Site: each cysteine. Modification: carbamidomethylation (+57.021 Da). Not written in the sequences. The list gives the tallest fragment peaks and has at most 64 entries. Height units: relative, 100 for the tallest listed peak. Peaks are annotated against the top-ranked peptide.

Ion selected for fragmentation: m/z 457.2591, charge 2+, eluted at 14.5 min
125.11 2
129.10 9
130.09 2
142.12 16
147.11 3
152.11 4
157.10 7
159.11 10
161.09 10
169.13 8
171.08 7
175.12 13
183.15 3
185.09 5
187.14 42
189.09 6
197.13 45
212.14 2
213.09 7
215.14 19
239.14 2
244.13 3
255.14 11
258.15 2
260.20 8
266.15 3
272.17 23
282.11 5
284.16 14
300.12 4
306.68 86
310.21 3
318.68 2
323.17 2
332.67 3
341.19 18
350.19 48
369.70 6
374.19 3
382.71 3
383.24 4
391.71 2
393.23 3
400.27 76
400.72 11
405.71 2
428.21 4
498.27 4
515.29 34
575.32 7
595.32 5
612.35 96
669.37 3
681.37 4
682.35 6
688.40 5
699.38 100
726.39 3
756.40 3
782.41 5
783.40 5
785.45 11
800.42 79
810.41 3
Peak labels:
ion	m/z
internal-SP-CO	157.10
internal-TS-CO	161.09
internal-TS-H2O	171.08
y1+	175.12
internal-SP	185.09
a2+	187.14
internal-TS	189.09
b2-H2O+	197.13
internal-PD	213.09
b2+	215.14
internal-DK	244.13
y2-NH3+	255.14
y4++	258.15
y2+	272.17
internal-SPD-H2O	282.11
b3-H2O+	284.16
internal-SPD	300.12
y5++	306.68
y6-H2O++	341.19
y6++	350.19
y3-NH3+	383.24
y7-H2O++	391.71
y3+	400.27
y7++	400.72
internal-SPDK	428.21
y4-NH3+	498.27
y4+	515.29
y5-NH3+	595.32
y5+	612.35
y6-H2O+	681.37
y6-NH3+	682.35
y6+	699.38
y7-H2O+	782.41
y7-NH3+	783.40
y7+	800.42
Ranking:
1. ITSPDKPR, probability 99%
Modifications: none; Chemical formula: C39H68N12O13; Monoisotopic mass: 912.5029 Da; Mass error: +0.8 ppm; Explained intensity: 86%; Cleavages seen: 7 of 7; Measured neutral mass: 912.504 Da; Order taken from the database: none

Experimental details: This sample is of Homo sapiens origin. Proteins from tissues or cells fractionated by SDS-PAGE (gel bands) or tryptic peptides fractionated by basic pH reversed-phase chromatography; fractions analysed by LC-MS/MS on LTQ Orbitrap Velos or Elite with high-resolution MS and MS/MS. Experimental condition: clinical group: histologically normal; time: adult; material: CD8+ T cells; extract: basic reversed-phase peptide fractionation; method: basic reversed-phase fractionation, LTQ Orbitrap Elite; fraction: 17. The protease here was trypsin. Fragmented using HCD.